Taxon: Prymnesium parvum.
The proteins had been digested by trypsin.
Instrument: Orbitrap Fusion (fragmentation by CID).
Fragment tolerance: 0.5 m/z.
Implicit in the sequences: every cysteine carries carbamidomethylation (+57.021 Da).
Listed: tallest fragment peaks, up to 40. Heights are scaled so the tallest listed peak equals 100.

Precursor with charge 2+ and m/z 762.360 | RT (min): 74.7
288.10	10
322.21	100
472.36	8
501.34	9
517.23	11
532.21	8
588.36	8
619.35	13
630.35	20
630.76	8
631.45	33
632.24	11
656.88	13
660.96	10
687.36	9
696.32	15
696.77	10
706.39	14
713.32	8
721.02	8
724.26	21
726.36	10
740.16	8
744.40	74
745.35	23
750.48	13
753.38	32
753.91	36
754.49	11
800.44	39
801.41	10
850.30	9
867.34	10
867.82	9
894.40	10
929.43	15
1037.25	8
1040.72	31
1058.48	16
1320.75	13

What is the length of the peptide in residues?
Its length is 14 residues.

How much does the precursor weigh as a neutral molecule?
Using (m/z − 1.00728) × 2, the mass is 1522.705 Da.

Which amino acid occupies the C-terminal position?
The residue is asparagine (N).

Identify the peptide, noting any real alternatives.
- SGDKEIGLEEYVAN [99%]

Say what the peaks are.
y6	724.26
y8	894.40
b5	517.23
b6	630.35
b7	687.36
b8	800.44
b9	929.43
b10	1058.48
b12	1320.75
b12++	660.96
b13++	696.32
y6-H2O	706.39
p-H2O++	753.38
b8 M+1	801.41

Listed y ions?
y6 and y8.